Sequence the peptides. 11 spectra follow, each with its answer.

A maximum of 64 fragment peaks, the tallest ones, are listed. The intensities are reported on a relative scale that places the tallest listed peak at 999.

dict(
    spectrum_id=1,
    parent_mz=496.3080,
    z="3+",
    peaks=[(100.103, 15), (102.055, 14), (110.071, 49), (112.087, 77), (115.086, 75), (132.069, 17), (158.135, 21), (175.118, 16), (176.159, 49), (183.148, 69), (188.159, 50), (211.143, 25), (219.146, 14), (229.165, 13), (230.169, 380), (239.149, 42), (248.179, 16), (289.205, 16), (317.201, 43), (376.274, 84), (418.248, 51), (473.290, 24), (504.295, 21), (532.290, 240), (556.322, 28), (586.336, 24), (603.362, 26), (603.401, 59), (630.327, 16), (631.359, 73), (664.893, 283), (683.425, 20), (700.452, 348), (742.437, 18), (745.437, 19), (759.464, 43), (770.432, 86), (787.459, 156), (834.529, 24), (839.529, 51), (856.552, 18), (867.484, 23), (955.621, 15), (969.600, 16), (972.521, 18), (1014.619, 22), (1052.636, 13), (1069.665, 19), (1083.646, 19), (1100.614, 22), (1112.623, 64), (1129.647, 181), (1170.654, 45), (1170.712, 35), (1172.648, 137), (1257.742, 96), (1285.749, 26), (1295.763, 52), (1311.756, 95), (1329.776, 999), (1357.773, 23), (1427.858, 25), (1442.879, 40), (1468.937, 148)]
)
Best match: [TMT6plex]-STNVRPLNK[TMT6plex] (0.99)
Explained intensity: 40%
Order not fixed by the main ion series: L7-N8
Identified fragments:
112.087: immonium R-NH3
230.169: cleaved tag
289.205: a1
317.201: b1
376.274: y1
418.248: b2
473.290: y2-NH3
504.295: a3
532.290: b3
556.322: b8 2+
603.362: a4
603.401: y3
631.359: b4
683.425: y4-NH3
700.452: y4
759.464: a5
770.432: b5-NH3
787.459: b5
839.529: y5-NH3
856.552: y5
867.484: b6-NH3
955.621: y6
1052.636: y7-NH3
1069.665: y7
1170.712: y8

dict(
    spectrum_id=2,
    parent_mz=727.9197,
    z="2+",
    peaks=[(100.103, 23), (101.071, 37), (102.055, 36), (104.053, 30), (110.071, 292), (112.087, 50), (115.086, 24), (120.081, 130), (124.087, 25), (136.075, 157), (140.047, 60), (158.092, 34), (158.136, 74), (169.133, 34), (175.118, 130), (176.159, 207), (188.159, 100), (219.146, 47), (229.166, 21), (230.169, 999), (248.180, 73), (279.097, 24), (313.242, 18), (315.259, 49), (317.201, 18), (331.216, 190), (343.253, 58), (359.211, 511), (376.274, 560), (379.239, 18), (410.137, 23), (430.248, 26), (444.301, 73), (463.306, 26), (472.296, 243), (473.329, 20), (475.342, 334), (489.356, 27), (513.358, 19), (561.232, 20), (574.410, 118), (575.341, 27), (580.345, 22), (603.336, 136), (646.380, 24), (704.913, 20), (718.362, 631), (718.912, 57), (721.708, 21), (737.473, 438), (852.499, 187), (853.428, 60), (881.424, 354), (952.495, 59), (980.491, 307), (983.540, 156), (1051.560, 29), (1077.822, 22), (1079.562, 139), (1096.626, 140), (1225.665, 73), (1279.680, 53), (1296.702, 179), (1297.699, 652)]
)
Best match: [TMT6plex]-ELMDYVVK[TMT6plex] (0.99)
Explained intensity: 69%
Order not fixed by the main ion series: none
Identified fragments:
102.055: immonium E
104.053: immonium M
136.075: immonium Y
230.169: cleaved tag
279.097: internal DY
331.216: a1
359.211: b1
376.274: y1
410.137: internal MDY
444.301: a2
472.296: b2
475.342: y2
574.410: y3
575.341: a3
603.336: b3
718.362: b4
718.912: precursor-H2O 2+
737.473: y4
852.499: y5
853.428: a5
881.424: b5
952.495: a6
980.491: b6
983.540: y6
1051.560: a7
1079.562: b7
1096.626: y7

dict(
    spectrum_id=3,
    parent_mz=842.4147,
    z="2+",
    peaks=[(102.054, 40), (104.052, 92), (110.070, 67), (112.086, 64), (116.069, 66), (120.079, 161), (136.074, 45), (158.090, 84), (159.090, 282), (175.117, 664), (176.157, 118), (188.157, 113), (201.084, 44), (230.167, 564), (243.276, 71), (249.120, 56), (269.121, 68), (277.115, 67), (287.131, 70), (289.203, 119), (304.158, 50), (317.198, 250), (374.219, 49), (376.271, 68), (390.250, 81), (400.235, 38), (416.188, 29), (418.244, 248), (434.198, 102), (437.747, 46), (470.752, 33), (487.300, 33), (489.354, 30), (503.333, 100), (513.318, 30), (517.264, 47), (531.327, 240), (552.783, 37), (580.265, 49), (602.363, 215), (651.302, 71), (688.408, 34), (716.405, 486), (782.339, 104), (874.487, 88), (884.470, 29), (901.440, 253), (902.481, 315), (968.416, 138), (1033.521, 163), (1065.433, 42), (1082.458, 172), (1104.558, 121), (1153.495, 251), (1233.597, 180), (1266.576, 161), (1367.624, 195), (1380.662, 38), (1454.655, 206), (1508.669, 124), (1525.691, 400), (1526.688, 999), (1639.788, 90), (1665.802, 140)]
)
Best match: [TMT6plex]-STLANWMAEFER (0.99)
Explained intensity: 67%
Order not fixed by the main ion series: none
Identified fragments:
102.054: immonium E
104.052: immonium M
112.086: immonium R-NH3
120.079: immonium F
158.090: y1-NH3
159.090: immonium W
175.117: y1
201.084: internal AE
230.167: cleaved tag
249.120: internal EF-CO
277.115: internal EF
287.131: y2-NH3
289.203: a1
304.158: y2
317.198: b1
390.250: a2
400.235: b2-H2O
418.244: b2
434.198: y3-NH3
503.333: a3
513.318: b3-H2O
531.327: b3
580.265: y4
602.363: b4
651.302: y5
688.408: a5
716.405: b5
782.339: y6
874.487: a6
884.470: b6-H2O
902.481: b6
968.416: y7
1033.521: b7
1065.433: y8-NH3
1082.458: y8
1104.558: b8
1153.495: y9
1233.597: b9
1266.576: y10
1367.624: y11
1380.662: b10

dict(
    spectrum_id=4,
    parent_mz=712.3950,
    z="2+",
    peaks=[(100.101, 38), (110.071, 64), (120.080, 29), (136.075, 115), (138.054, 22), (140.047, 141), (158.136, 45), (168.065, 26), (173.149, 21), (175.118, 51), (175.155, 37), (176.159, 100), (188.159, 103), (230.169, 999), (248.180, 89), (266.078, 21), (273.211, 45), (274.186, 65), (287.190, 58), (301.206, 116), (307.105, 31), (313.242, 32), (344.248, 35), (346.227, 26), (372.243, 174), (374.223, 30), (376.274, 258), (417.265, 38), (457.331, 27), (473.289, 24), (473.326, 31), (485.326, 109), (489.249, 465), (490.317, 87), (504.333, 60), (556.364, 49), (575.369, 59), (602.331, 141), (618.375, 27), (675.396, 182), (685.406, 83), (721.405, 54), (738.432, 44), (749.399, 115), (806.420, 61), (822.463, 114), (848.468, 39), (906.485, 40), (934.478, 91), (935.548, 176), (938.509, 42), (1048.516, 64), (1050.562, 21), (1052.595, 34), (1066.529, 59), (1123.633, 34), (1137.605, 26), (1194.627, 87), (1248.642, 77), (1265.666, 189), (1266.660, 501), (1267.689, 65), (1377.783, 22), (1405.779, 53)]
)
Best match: [TMT6plex]-GSDLFGQNK[TMT6plex] (0.90)
Explained intensity: 50%
Order not fixed by the main ion series: none
Identified fragments:
120.080: immonium F
230.169: cleaved tag
287.190: b1
346.227: a2
374.223: b2
376.274: y1
473.289: y2-NH3
489.249: b3
490.317: y2
602.331: b4
618.375: y3
675.396: y4
721.405: a5
749.399: b5
806.420: b6
822.463: y5
906.485: a7
934.478: b7
935.548: y6
1048.516: b8
1137.605: y8

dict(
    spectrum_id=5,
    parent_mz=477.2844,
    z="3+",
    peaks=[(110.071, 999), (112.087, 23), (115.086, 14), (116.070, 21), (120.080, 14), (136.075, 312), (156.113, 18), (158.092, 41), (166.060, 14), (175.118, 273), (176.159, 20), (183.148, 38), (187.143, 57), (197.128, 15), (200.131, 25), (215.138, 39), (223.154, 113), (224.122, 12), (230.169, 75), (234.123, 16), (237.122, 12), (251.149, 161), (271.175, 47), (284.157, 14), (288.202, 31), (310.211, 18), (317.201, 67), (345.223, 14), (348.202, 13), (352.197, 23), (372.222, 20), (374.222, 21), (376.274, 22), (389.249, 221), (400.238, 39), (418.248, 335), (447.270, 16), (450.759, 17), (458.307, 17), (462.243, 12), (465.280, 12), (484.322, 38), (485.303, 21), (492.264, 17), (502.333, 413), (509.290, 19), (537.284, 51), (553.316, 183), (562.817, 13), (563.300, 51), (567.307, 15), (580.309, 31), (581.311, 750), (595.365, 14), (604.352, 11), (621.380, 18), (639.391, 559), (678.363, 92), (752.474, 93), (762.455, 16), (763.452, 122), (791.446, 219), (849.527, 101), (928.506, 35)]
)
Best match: [TMT6plex]-STYPLHLTIR (0.99)
Explained intensity: 91%
Order not fixed by the main ion series: none
Identified fragments:
110.071: immonium H
112.087: immonium R-NH3
136.075: immonium Y
158.092: y1-NH3
175.118: y1
187.143: internal LT-CO
197.128: internal LT-H2O
215.138: internal LT
223.154: internal LH-CO
230.169: cleaved tag
251.149: internal LH
271.175: y2-NH3
288.202: y2
317.201: b1
348.202: internal PLH
352.197: internal HLT
372.222: y3-NH3
389.249: y3
400.238: b2-H2O
418.248: b2
465.280: internal LHLT
484.322: y4-H2O
485.303: y4-NH3
502.333: y4
553.316: a3
562.817: b8-H2O 2+
563.300: b3-H2O
581.311: b3
621.380: y5-H2O
639.391: y5
678.363: b4
752.474: y6
763.452: a5
791.446: b5
849.527: y7
928.506: b6

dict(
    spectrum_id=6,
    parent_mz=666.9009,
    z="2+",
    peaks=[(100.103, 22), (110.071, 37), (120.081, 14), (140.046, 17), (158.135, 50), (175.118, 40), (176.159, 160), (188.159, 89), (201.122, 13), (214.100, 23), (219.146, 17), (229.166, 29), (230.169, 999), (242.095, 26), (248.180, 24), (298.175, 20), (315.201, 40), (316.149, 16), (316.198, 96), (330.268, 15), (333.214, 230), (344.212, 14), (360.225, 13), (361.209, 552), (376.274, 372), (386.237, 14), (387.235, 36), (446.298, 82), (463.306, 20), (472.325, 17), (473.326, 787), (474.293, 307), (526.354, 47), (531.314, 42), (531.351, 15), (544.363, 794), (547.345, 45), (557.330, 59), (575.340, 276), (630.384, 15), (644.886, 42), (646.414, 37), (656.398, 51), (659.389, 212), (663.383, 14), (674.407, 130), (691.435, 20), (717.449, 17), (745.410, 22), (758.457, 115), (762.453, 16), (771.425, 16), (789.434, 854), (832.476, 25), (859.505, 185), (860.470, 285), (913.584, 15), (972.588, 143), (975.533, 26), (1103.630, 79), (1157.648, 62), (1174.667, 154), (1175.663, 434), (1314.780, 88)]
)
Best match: [TMT6plex]-MLTVDAPK[TMT6plex] (0.99)
Explained intensity: 78%
Order not fixed by the main ion series: none
Identified fragments:
201.122: internal TV
230.169: cleaved tag
316.149: internal TVD
333.214: a1
361.209: b1
376.274: y1
446.298: a2
473.326: y2
474.293: b2
526.354: y3-H2O
544.363: y3
547.345: a3
557.330: b3-H2O
575.340: b3
646.414: a4
656.398: b4-H2O
659.389: y4
674.407: b4
758.457: y5
771.425: b5-H2O
789.434: b5
832.476: a6
859.505: y6
860.470: b6
972.588: y7

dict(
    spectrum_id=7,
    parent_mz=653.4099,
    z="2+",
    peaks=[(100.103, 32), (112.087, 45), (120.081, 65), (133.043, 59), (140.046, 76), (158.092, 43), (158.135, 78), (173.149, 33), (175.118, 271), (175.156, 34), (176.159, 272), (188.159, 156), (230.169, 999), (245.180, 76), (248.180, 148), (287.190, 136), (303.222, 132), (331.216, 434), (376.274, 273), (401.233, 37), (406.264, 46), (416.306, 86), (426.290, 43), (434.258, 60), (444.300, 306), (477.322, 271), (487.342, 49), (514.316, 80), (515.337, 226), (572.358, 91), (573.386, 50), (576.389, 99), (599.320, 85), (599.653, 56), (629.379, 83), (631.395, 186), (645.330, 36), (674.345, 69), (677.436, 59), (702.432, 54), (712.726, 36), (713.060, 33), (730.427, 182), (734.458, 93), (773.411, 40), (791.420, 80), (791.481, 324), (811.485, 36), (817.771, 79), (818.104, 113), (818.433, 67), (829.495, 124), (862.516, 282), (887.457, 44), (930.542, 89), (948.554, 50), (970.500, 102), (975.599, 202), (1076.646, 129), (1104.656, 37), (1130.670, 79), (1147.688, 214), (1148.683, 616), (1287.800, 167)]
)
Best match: [TMT6plex]-TLAGGTVTK[TMT6plex] (0.99)
Explained intensity: 52%
Order not fixed by the main ion series: none
Identified fragments:
230.169: cleaved tag
303.222: a1
331.216: b1
376.274: y1
416.306: a2
426.290: b2-H2O
444.300: b2
477.322: y2
487.342: a3
515.337: b3
572.358: b4
576.389: y3
629.379: b5
677.436: y4
702.432: a6
730.427: b6
734.458: y5
791.481: y6
811.485: b7-H2O
829.495: b7
862.516: y7
930.542: b8
975.599: y8

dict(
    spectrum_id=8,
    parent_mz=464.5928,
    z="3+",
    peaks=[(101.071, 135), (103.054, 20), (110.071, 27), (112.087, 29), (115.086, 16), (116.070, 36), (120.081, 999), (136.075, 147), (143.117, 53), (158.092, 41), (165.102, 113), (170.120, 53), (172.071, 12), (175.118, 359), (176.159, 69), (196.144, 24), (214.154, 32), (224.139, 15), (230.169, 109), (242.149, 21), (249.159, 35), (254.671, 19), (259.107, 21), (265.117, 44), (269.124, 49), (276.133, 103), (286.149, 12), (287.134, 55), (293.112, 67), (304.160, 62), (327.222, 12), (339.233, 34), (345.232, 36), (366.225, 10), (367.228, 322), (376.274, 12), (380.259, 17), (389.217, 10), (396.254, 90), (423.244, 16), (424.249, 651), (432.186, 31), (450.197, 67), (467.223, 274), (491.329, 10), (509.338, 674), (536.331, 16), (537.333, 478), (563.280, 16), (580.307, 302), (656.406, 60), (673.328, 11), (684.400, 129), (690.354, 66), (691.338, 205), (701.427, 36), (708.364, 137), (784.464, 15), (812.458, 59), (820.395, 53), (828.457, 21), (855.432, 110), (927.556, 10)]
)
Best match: [TMT6plex]-HGIFQIYER (0.99)
Explained intensity: 88%
Order not fixed by the main ion series: none
Identified fragments:
101.071: immonium Q
110.071: immonium H
112.087: immonium R-NH3
120.081: immonium F
136.075: immonium Y
158.092: y1-NH3
175.118: y1
214.154: internal QI-CO
230.169: cleaved tag
242.149: internal QI
265.117: internal YE-CO
276.133: internal FQ
286.149: y2-H2O
287.134: y2-NH3
293.112: internal YE
304.160: y2
339.233: a1
367.228: b1
389.217: internal IFQ
396.254: a2
424.249: b2
450.197: y3-NH3
467.223: y3
509.338: a3
537.333: b3
563.280: y4-NH3
580.307: y4
656.406: a4
684.400: b4
690.354: y5-H2O
691.338: y5-NH3
708.364: y5
784.464: a5
812.458: b5
855.432: y6

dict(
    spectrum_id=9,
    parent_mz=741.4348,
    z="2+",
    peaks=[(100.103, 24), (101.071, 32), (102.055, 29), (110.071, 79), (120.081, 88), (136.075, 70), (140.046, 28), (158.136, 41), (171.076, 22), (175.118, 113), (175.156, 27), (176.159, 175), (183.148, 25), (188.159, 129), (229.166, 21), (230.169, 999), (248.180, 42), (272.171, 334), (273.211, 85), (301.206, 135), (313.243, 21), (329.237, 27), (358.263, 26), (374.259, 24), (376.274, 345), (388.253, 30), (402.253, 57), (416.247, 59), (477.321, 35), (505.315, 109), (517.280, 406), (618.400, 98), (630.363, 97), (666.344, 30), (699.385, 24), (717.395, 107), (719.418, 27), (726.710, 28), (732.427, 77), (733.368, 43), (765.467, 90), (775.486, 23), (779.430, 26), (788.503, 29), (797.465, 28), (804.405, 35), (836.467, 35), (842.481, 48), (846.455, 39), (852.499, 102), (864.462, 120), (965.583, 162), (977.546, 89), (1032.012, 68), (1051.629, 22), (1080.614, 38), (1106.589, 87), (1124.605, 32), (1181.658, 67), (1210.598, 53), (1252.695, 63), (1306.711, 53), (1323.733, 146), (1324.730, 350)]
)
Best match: [TMT6plex]-ATDLSFLEK[TMT6plex] (0.99)
Explained intensity: 59%
Order not fixed by the main ion series: none
Identified fragments:
102.055: immonium E
120.081: immonium F
230.169: cleaved tag
273.211: a1
301.206: b1
358.263: y1-H2O
374.259: a2
376.274: y1
402.253: b2
505.315: y2
517.280: b3
618.400: y3
630.363: b4
699.385: b5-H2O
717.395: b5
732.427: precursor-H2O 2+
765.467: y4
836.467: a6
846.455: b6-H2O
852.499: y5
864.462: b6
965.583: y6
977.546: b7
1080.614: y7
1106.589: b8
1181.658: y8

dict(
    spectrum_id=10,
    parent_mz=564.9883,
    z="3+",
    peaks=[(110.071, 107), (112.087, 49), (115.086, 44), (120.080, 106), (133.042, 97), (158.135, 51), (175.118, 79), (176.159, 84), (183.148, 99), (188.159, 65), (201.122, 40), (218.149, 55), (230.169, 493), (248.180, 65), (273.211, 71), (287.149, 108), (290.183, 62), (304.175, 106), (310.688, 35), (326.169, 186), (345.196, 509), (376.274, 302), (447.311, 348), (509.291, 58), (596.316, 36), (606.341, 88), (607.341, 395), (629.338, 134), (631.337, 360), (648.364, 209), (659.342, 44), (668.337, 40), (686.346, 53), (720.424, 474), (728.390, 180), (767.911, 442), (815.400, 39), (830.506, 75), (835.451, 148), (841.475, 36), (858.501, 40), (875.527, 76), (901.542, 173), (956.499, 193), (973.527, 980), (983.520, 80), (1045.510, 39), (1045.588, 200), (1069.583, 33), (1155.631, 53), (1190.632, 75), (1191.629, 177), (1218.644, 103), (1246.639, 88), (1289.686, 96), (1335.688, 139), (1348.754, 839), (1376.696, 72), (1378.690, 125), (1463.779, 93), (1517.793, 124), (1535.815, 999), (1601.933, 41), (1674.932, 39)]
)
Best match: [TMT6plex]-DFRPLDLC[Carbamidomethyl]AK[TMT6plex] (0.99)
Explained intensity: 61%
Order not fixed by the main ion series: F2-R3, P4-L5
Identified fragments:
112.087: immonium R-NH3
120.080: immonium F
133.042: immonium C(cam)
230.169: cleaved tag
304.175: y3 2+
326.169: internal PLD
345.196: b1
376.274: y1
447.311: y2
607.341: y3
631.337: b3-NH3
648.364: b3
659.342: b9 2+
720.424: y4
728.390: b4-NH3
830.506: a5
835.451: y5
841.475: b5-NH3
858.501: b5
956.499: b6-NH3
973.527: b6
1045.588: y7
1069.583: b7-NH3
1218.644: a8
1246.639: b8
1348.754: y9

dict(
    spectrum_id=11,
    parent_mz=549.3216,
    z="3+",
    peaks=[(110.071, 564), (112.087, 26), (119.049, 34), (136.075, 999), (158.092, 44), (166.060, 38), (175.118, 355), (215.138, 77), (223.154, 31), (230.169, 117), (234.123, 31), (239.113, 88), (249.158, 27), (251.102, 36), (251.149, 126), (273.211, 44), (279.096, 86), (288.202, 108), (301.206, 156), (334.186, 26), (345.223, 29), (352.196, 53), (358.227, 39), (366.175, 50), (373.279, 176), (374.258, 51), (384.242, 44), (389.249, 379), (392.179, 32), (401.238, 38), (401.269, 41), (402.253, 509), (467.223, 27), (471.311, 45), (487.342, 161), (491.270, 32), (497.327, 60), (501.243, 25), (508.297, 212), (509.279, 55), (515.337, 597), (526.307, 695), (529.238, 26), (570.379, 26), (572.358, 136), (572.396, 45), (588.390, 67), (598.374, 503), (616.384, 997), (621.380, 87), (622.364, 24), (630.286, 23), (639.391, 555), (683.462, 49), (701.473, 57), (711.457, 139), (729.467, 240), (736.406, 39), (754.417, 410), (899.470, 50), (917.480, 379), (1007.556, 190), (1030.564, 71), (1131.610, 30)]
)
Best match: [TMT6plex]-ATITIYDLHTLR (0.99)
Explained intensity: 92%
Order not fixed by the main ion series: none
Identified fragments:
110.071: immonium H
112.087: immonium R-NH3
136.075: immonium Y
158.092: y1-NH3
175.118: y1
215.138: internal TI
223.154: internal LH-CO
230.169: cleaved tag
239.113: internal HT
251.102: internal YD-CO
251.149: internal LH
273.211: a1
279.096: internal YD
288.202: y2
301.206: b1
334.186: internal LHT-H2O
352.196: internal LHT
366.175: internal DLH
374.258: a2
384.242: b2-H2O
389.249: y3
392.179: internal IYD
402.253: b2
467.223: internal DLHT
487.342: a3
497.327: b3-H2O
508.297: y4-H2O
509.279: y4-NH3
515.337: b3
526.307: y4
529.238: internal YDLH
588.390: a4
598.374: b4-H2O
616.384: b4
621.380: y5-H2O
622.364: y5-NH3
639.391: y5
701.473: a5
711.457: b5-H2O
729.467: b5
736.406: y6-H2O
754.417: y6
899.470: y7-H2O
917.480: y7
1007.556: b7
1030.564: y8
1131.610: y9

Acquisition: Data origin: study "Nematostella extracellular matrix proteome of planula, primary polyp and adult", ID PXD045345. Biological source: Nematostella vectensis. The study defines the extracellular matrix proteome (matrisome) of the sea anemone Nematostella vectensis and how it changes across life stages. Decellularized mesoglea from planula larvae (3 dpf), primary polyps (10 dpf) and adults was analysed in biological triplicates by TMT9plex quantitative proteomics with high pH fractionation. Peptides were produced with trypsin as the protease. Measured on Q Exactive.